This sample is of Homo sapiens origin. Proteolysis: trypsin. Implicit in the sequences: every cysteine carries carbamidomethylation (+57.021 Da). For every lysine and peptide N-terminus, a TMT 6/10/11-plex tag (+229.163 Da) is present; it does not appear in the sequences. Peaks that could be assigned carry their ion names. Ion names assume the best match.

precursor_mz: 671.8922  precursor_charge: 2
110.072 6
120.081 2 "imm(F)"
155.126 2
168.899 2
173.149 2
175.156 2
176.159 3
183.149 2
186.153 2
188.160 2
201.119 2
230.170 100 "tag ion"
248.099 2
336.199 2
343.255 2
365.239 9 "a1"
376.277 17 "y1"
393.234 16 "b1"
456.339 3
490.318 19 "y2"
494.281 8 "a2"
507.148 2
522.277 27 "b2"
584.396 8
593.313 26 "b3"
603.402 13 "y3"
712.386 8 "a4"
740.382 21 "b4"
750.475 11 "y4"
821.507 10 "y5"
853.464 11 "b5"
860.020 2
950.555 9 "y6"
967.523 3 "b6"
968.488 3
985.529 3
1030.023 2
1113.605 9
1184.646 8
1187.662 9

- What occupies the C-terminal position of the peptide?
  K, lysine.

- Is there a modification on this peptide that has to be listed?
  No, none to report.

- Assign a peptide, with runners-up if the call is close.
  #1 YEAFLNK | 0.99

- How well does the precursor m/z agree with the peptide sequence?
  With a calculated m/z of 671.8922, the error comes to 0.0 ppm.

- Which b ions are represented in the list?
  b1, b2, b3, b4, b5 and b6.

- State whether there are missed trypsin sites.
  It has none.